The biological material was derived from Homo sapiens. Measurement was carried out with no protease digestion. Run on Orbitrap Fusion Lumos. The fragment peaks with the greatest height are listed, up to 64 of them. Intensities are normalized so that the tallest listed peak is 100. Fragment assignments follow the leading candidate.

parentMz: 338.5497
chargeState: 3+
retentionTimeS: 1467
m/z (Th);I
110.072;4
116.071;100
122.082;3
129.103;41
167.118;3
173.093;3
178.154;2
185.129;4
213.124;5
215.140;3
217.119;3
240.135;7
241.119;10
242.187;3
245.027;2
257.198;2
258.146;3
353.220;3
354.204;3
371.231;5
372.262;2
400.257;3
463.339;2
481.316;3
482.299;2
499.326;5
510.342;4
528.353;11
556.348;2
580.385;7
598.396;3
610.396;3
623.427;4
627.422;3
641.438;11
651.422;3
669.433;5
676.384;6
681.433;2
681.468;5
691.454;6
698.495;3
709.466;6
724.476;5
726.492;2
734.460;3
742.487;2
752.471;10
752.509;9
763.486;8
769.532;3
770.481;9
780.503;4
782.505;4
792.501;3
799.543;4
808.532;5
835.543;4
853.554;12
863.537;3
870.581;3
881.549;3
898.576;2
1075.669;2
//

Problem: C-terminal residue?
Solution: Proline (P).

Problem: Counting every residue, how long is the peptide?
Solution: Residue count: 9.

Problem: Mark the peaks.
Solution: 116.071 -> y1, 173.093 -> internal AT, 217.119 -> y2, 240.135 -> b2-H2O, 241.119 -> b2-NH3, 242.187 -> internal IK, 257.198 -> internal KK, 258.146 -> b2, 353.220 -> b3-H2O, 354.204 -> b3-NH3, 371.231 -> b3, 400.257 -> internal KVAT, 481.316 -> b4-H2O, 482.299 -> b4-NH3, 499.326 -> b4, 610.396 -> b5-NH3, 627.422 -> b5, 698.495 -> a6, 709.466 -> b6-NH3, 726.492 -> b6, 780.503 -> b7-NH3, 870.581 -> a8, 881.549 -> b8-NH3, 898.576 -> b8

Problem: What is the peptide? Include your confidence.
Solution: KEIKKVATP (confidence 0.99)